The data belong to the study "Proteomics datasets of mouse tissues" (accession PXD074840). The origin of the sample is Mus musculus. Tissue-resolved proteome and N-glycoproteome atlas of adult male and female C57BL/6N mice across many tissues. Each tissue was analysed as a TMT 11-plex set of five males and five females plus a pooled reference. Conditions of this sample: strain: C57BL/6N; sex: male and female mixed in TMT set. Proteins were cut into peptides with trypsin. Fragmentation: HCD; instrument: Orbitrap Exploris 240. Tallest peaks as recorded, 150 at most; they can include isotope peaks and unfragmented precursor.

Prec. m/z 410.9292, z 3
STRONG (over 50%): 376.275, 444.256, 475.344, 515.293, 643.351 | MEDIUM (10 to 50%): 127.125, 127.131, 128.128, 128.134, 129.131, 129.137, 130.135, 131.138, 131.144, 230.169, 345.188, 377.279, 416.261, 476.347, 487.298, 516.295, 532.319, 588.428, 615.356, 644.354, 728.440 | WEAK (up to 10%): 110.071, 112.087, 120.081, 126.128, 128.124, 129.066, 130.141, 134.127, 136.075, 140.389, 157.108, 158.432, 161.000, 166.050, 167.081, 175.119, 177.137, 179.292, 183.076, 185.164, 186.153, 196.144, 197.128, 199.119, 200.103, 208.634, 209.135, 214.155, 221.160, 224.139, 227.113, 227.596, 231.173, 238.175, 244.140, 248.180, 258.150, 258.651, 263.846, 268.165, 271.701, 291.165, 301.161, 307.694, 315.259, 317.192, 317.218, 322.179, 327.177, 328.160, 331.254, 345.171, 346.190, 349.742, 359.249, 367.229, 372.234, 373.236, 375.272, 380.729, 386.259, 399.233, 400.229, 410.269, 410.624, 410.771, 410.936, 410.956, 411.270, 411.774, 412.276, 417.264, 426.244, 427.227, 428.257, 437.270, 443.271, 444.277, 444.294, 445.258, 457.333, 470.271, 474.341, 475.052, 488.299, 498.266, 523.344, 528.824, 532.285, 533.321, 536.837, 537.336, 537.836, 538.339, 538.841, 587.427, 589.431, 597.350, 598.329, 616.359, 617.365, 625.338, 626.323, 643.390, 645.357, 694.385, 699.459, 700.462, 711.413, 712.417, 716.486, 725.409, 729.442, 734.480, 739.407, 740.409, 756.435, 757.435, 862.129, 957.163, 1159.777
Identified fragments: y1 +K(+229.16) at 376.275; y2 +V at 475.344; y2++ at 238.175; y3 +L at 588.428; y4 +Q at 716.486; b2 +RS at 244.140; b3 +T at 345.188; b4 +V at 444.256; b5 +A at 515.293; b5++ at 258.150; b6 +Q at 643.351; b6++ at 322.179; b7 +L at 756.435; b8++ +V at 428.257; y1-NH3 at 359.249; y2-H2O at 457.333; y4-NH3 at 699.459; b2-NH3 at 227.113; b3-H2O at 327.177; b3-NH3 at 328.160; b4-H2O at 426.244; b4-NH3 at 427.227; b5-NH3 at 498.266; b6-H2O at 625.338; b6-NH3 at 626.323; b7-NH3 at 739.407; a3 at 317.192; a4 at 416.261; a5 at 487.298; a6 at 615.356; a7 at 728.440; int. AQ at 200.103; imm. R-NH3 at 112.087; intact tag at 230.169; reporter at 126.128; reporter at 127.125; reporter at 127.131; reporter at 128.124; reporter at 128.128; reporter at 128.134; reporter at 129.131; reporter at 129.137; reporter at 130.135; reporter at 130.141; reporter at 131.138; reporter at 131.144; intact tag isotope at 231.173; b5++ isotope at 258.651; b3 isotope at 346.190; y1 isotope at 377.279; a4 isotope at 417.264; b4 isotope at 445.258; y2 isotope at 476.347; a5 isotope at 488.299; b5 isotope at 516.295; y3 isotope at 589.431; a6 isotope at 616.359; a6 2nd isotope at 617.365; b6 isotope at 644.354; b6 2nd isotope at 645.357; y4-NH3 isotope at 700.462; a7 isotope at 729.442; b7-NH3 isotope at 740.409; b7 isotope at 757.435
Likeliest peptide: RSTVAQLVK(+229.16), probability 0.99
Error: -0.1 ppm | Intensity explained: 83% | From protein: ATP synthase F(1) complex subunit alpha, mitochondrial (Atp5f1a, Q03265) | Organism: Mus musculus | Observed mass: 1229.766 Da